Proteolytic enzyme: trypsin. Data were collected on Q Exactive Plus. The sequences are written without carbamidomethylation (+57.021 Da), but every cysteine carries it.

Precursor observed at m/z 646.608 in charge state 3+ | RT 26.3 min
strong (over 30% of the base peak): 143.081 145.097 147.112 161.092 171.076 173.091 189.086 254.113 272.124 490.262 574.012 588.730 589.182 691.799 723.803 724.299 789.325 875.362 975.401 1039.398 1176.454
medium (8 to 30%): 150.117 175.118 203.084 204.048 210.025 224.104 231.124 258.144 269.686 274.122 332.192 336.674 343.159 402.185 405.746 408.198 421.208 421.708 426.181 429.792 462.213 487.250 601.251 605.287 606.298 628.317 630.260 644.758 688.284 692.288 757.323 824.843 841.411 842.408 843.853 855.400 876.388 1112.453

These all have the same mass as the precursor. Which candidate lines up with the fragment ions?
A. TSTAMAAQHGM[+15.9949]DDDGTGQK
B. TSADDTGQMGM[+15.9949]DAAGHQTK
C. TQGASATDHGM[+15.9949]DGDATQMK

A, which is TSTAMAAQHGM[+15.9949]DDDGTGQK. Match counts for b and y ions: 13 for A, 3 for B and 1 for C.

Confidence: 90%
Annotated peaks: 147.11 [y1]; 332.19 [y3]; 490.26 [y5]; 605.29 [y6]; 1039.40 [y10]; 1176.45 [y11]; 588.73 [y11 2+]; 688.28 [y13 2+]; 723.80 [y14 2+]; 789.33 [y15 2+]; 824.84 [y16 2+]; 875.36 [y17 2+]; 189.09 [b2]; 258.14 [y2-NH3]; 975.40 [y10-CH4SO]; 1112.45 [y11-CH4SO]; 691.80 [y14-CH4SO 2+]; 757.32 [y15-CH4SO 2+]; 171.08 [b2-H2O]; 272.12 [b3-H2O]; 343.16 [b4-H2O]; 161.09 [a2]; 143.08 [internal AA]; 145.10 [internal TA-CO]; 173.09 [internal TA]; 203.08 [internal AM]; 274.12 [internal AMA]; 408.20 [internal AAQH]; 724.30 [y14 2+ isotope]